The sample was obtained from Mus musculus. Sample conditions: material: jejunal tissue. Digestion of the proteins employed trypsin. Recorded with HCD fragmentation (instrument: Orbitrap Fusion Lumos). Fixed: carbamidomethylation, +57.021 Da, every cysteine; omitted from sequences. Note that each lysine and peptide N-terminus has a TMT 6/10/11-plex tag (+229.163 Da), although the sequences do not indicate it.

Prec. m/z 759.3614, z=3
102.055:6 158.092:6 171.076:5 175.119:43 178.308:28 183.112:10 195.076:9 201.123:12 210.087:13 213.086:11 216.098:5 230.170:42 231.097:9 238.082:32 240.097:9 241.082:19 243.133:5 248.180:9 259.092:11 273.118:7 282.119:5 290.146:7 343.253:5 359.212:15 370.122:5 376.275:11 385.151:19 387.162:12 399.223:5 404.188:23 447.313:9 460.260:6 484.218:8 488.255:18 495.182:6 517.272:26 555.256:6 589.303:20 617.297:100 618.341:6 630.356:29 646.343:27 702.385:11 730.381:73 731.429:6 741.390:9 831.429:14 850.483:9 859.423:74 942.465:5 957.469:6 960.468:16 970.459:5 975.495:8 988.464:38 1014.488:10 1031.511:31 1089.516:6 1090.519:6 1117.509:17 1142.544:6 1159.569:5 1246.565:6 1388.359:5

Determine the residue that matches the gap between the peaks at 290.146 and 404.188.
The residue mass of asparagine (N) is 114.043, which matches the gap of 114.042.

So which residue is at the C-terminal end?
Arginine [R].

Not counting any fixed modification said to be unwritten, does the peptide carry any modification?
None to report.

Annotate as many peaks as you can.
175.119 → y1
290.146 → y2
404.188 → y3
517.272 → y4
630.356 → y5
1031.511 → y9
1159.569 → y10
359.212 → b1
488.255 → b2
617.297 → b3
730.381 → b4
859.423 → b5
988.464 → b6
1117.509 → b7
158.092 → y1-17
273.118 → y2-17
387.162 → y3-17
741.390 → y6-18
957.469 → y8-17
1014.488 → y9-17
1142.544 → y10-17
970.459 → b6-18
460.260 → a2
589.303 → a3
702.385 → a4
831.429 → a5
960.468 → a6
1089.516 → a7
213.086 → int. TE-18
216.098 → int. NT
231.097 → int. TE
241.082 → int. EE-18
243.133 → int. EL
259.092 → int. EE
102.055 → imm. E
230.170 → whole tag
1090.519 → a7 isotope

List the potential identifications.
EEELEEEQGNTELINDR
Estimated probability: 99%

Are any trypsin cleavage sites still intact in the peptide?
Count: 0.